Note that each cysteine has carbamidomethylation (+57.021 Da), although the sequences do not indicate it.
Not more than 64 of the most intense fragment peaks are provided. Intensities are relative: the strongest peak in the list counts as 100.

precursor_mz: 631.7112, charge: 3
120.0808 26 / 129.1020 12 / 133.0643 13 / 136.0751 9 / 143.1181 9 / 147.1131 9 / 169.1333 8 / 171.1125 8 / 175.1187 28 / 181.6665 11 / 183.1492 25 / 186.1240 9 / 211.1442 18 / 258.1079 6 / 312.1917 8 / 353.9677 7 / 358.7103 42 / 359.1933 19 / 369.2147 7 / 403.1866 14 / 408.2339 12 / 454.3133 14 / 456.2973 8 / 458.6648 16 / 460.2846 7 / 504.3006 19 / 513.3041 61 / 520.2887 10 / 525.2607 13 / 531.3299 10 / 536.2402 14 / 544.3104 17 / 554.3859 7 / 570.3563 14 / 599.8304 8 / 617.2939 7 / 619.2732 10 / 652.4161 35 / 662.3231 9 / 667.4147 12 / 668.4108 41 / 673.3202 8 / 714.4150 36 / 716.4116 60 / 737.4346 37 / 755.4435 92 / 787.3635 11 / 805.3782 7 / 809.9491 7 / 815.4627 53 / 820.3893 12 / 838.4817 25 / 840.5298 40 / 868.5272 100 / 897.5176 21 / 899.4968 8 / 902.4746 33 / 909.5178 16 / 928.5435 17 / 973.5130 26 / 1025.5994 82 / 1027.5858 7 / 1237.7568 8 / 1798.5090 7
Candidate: RVVVVDSLPLTGLGKPDK (prob. 99%)
Modified residues: none; Chemical formula: C85H149N23O25; Calculated mass: 1892.1095 Da; Precursor mass error: +1.2 ppm; Explained intensity: 57%; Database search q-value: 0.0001; From protein: Medium/long-chain-fatty-acid--CoA ligase FadD8 (fadD8, O06417); Location: 538-555; Species: Mycobacterium tuberculosis
Annotation:
120.0808 26 (b2-NH3(2+)) / 129.1020 12 (y1-H2O) / 133.0643 13 (?) / 136.0751 9 (?) / 143.1181 9 (internal GL-CO) / 147.1131 9 (y1) / 169.1333 8 (?) / 171.1125 8 (internal GL) / 175.1187 28 (?) / 181.6665 11 (?) / 183.1492 25 (internal LP-CO) / 186.1240 9 (internal GK) / 211.1442 18 (internal LP) / 258.1079 6 (?) / 312.1917 8 (internal PLT) / 353.9677 7 (?) / 358.7103 42 (?) / 359.1933 19 (y3) / 369.2147 7 (internal PLTG) / 403.1866 14 (?) / 408.2339 12 (y8(2+)) / 454.3133 14 (b4) / 456.2973 8 (?) / 458.6648 16 (?) / 460.2846 7 (?) / 504.3006 19 (y10-H2O(2+)) / 513.3041 61 (y10(2+)) / 520.2887 10 (?) / 525.2607 13 (?) / 531.3299 10 (?) / 536.2402 14 (?) / 544.3104 17 (y5) / 554.3859 7 (?) / 570.3563 14 (?) / 599.8304 8 (?) / 617.2939 7 (?) / 619.2732 10 (?) / 652.4161 35 (?) / 662.3231 9 (?) / 667.4147 12 (?) / 668.4108 41 (b6) / 673.3202 8 (?) / 714.4150 36 (y7) / 716.4116 60 (?) / 737.4346 37 (b7-H2O) / 755.4435 92 (b7) / 787.3635 11 (?) / 805.3782 7 (?) / 809.9491 7 (?) / 815.4627 53 (y8) / 820.3893 12 (?) / 838.4817 25 (?) / 840.5298 40 (a8) / 868.5272 100 (b8) / 897.5176 21 (?) / 899.4968 8 (?) / 902.4746 33 (?) / 909.5178 16 (?) / 928.5435 17 (y9) / 973.5130 26 (?) / 1025.5994 82 (y10) / 1027.5858 7 (?) / 1237.7568 8 (?) / 1798.5090 7 (?)
Likely also present: HHAGQAAFPGGVVDPADDGPVATALR (4+, m/z 632.32): y1 175.1187, b4 403.1866, y5 531.3299, b7 673.3202, b8 820.3893, y9 899.4968

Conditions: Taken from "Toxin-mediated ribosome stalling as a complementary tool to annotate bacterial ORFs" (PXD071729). The sample comes from Mycobacterium tuberculosis H37Rv. The proteins were cleaved with trypsin. Data were collected on Orbitrap Eclipse.